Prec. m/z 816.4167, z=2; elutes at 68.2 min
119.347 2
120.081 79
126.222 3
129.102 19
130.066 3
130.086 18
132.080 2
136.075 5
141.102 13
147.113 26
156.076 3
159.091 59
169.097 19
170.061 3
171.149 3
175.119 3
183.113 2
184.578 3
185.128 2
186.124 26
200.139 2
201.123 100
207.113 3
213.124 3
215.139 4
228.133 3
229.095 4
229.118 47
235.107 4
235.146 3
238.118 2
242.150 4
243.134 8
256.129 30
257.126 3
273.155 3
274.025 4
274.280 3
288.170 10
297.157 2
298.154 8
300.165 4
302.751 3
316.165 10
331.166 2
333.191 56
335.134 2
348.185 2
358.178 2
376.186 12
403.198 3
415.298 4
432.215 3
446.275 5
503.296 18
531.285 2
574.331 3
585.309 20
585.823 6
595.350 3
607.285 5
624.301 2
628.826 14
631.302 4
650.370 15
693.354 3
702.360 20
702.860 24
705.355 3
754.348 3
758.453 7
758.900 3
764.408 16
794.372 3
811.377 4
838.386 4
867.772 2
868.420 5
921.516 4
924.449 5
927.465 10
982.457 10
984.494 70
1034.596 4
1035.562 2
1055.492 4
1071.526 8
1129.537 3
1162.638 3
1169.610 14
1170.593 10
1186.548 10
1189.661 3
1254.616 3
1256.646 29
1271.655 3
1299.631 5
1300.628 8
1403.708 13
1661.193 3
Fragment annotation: y1 +K 147.113, y2 +W 333.191, y3 +L 446.275, y4 +G 503.296, y5 +F 650.370, y6 +N 764.408, y7 +Y 927.465, y8 +G 984.494, y9 +K(cam) 1169.610, y9(2+) 585.309, y10 +S 1256.646, y10(2+) 628.826, y11 +F 1403.708, y11(2+) 702.360, y12(2+) +I 758.900, b2 +DI 229.118, b3 +F 376.186, b6 +SK(cam)G 705.355, b7 +Y 868.420, b8 +N 982.457, b9 +F 1129.537, b10 +G 1186.548, b11 +L 1299.631, y1-H2O 129.102, y1-NH3 130.086, y2-NH3 316.165, y11-H2O(2+) 693.354, b3-H2O 358.178, b5-NH3 631.302, a2 201.123, internal FS-CO 207.113, internal FS 235.107, internal SK(cam) 273.155, internal GYN 335.134, imm F 120.081, imm Y 136.075, imm W 159.091, y11(2+) 13C 702.860
Likeliest peptide: DIFSK(cam)GYNFGLWK - strong
Modified residues: carbamidomethylation on K5
Molecular formula: C79H110N18O20
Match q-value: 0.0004
Protein's organism: Drosophila melanogaster
Stretches of unproven order: none

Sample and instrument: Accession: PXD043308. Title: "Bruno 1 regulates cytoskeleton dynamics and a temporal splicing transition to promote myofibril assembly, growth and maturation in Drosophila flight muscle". Taxonomy: Drosophila melanogaster. The sample: material: flight muscle. Digestion protease: trypsin. Acquisition: HCD on Q Exactive HF.